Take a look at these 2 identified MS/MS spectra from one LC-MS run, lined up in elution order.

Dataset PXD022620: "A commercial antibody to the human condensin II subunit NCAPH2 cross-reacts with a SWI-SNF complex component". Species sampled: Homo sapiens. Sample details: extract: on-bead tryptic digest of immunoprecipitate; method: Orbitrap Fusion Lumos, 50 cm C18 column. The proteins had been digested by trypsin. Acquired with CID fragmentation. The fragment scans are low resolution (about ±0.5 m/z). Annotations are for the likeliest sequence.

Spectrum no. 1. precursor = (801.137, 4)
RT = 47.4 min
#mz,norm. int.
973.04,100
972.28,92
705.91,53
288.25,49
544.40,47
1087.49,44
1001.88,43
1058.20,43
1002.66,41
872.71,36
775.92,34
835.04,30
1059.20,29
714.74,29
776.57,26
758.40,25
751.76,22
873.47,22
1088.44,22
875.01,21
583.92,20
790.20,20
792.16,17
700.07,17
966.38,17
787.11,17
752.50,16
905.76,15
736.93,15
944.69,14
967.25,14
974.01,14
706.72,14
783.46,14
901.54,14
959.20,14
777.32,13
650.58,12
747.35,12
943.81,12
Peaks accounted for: 288.25 y2+; 544.40 y10++; 583.92 y16+++; 650.58 y12++; 705.91 b19+++; 714.74 y19+++ or y13++; 787.11 b14-H2O++; 835.04 y22+++; 872.71 y23+++; 875.01 y16++; 901.54 b25+++; 905.76 y24+++; 943.81 y25+++ or b17-NH3++; 972.28 b27+++; 973.04 y26+++; 1001.88 y27+++; 1058.20 b19++; 1087.49 y10+; 1088.44 y10+ isotope
Top candidate: TPSSDVLVFDYTKHPSKPDPSGECNPDLR
P(correct): 90%
Not ruled out: none close
Protein: Histone-binding protein RBBP4 (RBBP4, Q09028)

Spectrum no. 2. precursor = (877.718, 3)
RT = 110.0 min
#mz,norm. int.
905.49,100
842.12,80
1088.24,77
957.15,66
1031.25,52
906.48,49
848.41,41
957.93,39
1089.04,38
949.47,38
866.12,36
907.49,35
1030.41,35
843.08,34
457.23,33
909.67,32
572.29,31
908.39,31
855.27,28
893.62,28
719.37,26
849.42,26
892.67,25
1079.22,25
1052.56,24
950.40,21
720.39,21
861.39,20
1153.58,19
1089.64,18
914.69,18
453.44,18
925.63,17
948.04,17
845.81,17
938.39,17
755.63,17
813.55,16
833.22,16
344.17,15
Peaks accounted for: 344.17 b3+; 453.44 y8++; 457.23 b4+; 572.29 b5+; 719.37 b6+; 813.55 y16++; 842.12 y17++; 848.41 b7+; 849.42 b7+ isotope; 892.67 y18++; 905.49 y8+; 906.48 y8+ isotope; 948.04 y19-H2O++; 949.47 b8+; 950.40 b8+ isotope; 957.15 y19++; 1030.41 y20++; 1052.56 y9+; 1079.22 y21-H2O++; 1088.24 y21++; 1153.58 y10+
Top candidate: [+42.0106]-ADDLDFETGDAGASATFPMQCSALR
P(correct): 90%
Not ruled out: none close